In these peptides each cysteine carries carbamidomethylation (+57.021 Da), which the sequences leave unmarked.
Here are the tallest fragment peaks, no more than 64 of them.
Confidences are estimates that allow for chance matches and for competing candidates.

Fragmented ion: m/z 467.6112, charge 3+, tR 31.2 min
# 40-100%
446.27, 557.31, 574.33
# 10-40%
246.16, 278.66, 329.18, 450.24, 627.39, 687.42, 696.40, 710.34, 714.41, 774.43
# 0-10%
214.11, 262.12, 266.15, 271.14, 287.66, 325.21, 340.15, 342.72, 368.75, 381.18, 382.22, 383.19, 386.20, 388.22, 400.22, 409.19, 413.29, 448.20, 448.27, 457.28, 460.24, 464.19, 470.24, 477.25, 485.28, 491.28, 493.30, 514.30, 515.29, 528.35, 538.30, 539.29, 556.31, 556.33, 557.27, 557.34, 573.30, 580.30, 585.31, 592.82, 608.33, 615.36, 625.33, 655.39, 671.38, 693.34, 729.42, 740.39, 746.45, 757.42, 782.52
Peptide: VKNTLASIQSIAR
Match probability: 90%
Modifications: none | Bonds covered: 5 of 12 | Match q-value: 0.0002 | Protein match: histidine kinase (CCNA_03143, A0A0H3CBI6) | Species: Caulobacter vibrioides
Assignments: 246.16: y2; 278.66: y5-H2O++; 287.66: y5++; 329.18: internal-NTL; 400.22: internal-NTLA; 446.27: y4; 457.28: internal-KNTL; 556.33: y5-H2O; 557.31: y5-NH3; 574.33: y5; 627.39: b6; 687.42: y6; 696.40: b7-H2O; 714.41: b7; 757.42: y7-NH3

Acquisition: The origin of the sample is Caulobacter vibrioides NA1000. Conditions of this sample: strain: NA1000; material: whole cells. The protein sample was treated with trypsin for digestion. The data come from timsTOF Pro.